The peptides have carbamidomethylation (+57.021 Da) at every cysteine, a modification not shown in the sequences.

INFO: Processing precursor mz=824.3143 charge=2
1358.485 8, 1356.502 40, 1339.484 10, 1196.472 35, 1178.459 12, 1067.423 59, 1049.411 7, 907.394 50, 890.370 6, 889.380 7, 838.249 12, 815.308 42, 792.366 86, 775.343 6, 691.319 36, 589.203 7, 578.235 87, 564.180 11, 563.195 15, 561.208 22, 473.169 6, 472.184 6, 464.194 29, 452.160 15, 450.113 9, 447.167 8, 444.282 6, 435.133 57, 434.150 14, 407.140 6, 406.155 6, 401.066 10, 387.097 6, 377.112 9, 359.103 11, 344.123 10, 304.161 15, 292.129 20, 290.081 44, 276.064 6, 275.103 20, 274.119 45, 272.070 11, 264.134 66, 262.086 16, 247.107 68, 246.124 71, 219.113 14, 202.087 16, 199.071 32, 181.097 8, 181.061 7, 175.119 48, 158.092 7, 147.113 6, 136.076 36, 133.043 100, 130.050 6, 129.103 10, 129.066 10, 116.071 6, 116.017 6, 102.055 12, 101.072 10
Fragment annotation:
| m/z | ion |
|---|---|
| 175.119 | y1 |
| 304.161 | y2 |
| 464.194 | y3 |
| 578.235 | y4 |
| 691.319 | y5 |
| 792.366 | y6 |
| 907.394 | y7 |
| 1067.423 | y8 |
| 1196.472 | y9 |
| 1356.502 | y10 |
| 292.129 | b2 |
| 452.160 | b3 |
| 158.092 | y1-NH3 |
| 447.167 | y3-NH3 |
| 561.208 | y4-NH3 |
| 775.343 | y6-NH3 |
| 889.380 | y7-H2O |
| 890.370 | y7-NH3 |
| 1049.411 | y8-H2O |
| 1178.459 | y9-H2O |
| 274.119 | b2-H2O |
| 275.103 | b2-NH3 |
| 434.150 | b3-H2O |
| 435.133 | b3-NH3 |
| 563.195 | b4-H2O |
| 564.180 | b4-NH3 |
| 838.249 | b6-H2O |
| 101.072 | a1 |
| 264.134 | a2 |
| 815.308 | p-H2O 2+ |
| 262.086 | int(CE-CO) |
| 272.070 | int(CE-H2O) |
| 276.064 | int(CD) |
| 290.081 | int(CE) |
| 359.103 | int(CDT-H2O) |
| 377.112 | int(CDT) |
| 450.113 | int(CEC) |
| 102.055 | imm. E |
| 133.043 | imm. C(cam) |
| 136.076 | imm. Y |
Candidates:
1. QYCECDTINCER - 0.99
Matched intensity: 77% | Backbone bonds with an ion: 10 of 11 | Protein's organism: Homo sapiens | Order not shown by the fragments: Q1-Y2

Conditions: The sample analysed here came from Homo sapiens. Experimental condition: material: primary macrophages; treatment: influenza A virus infection (H3N2 Udorn); time: 6 h; extract: phosphopeptide enrichment (iron affinity); method: Q Exactive positive DDA top10 HCD, 110 min gradient. The fragments were produced by HCD.